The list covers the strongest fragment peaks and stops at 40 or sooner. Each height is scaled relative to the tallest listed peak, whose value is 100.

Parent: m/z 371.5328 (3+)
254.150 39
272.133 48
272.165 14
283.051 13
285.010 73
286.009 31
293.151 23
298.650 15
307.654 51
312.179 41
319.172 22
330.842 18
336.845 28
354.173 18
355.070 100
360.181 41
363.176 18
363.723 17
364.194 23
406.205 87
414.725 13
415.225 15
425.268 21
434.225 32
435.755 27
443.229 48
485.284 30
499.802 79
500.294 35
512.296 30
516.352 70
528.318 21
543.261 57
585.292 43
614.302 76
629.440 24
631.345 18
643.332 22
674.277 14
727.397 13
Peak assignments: y3 +GSR at 319.172 | y4 +S at 406.205 | y5 +H at 543.261 | y5++ at 272.133 | y6 +A at 614.302 | y6++ at 307.654 | y7 +I at 727.397 | y7++ at 364.194 | y8++ +T at 414.725 | y9++ +G at 443.229 | y6-H2O++ at 298.650 | y9-H2O++ at 434.225
ID: NLGTIAHSGSR (high)
Calculated monoisotopic mass: 1111.5734 Da | Precursor error: +2.8 ppm | Matched intensity: 34% | Bonds covered: 7 of 10 | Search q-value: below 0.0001 | Protein's organism: Myxococcus xanthus | Observed mass: 1111.577 Da

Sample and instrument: Species sampled: Myxococcus xanthus. The study asks how the diguanylate cyclase DmxA is recruited to the cell division site in Myxococcus xanthus and how its cytokinesis-timed c-di-GMP burst yields phenotypically similar daughter cells. Proximity labelling with miniTurbo-tagged baits (DmxA, FtsK) versus an sfGFP-miniTurbo control was used in cephalexin-treated cells to find divisome partners. The sample: material: cells; treatment: biotin 100 µM and cephalexin 35 µg/ml; time: 4 h; medium: 1% CTT liquid medium; extract: streptavidin enrichment of biotinylated proteins, on-bead tryptic digest. Cleavage enzyme: trypsin. The instrument was Orbitrap Exploris 480, and the fragmentation method was HCD.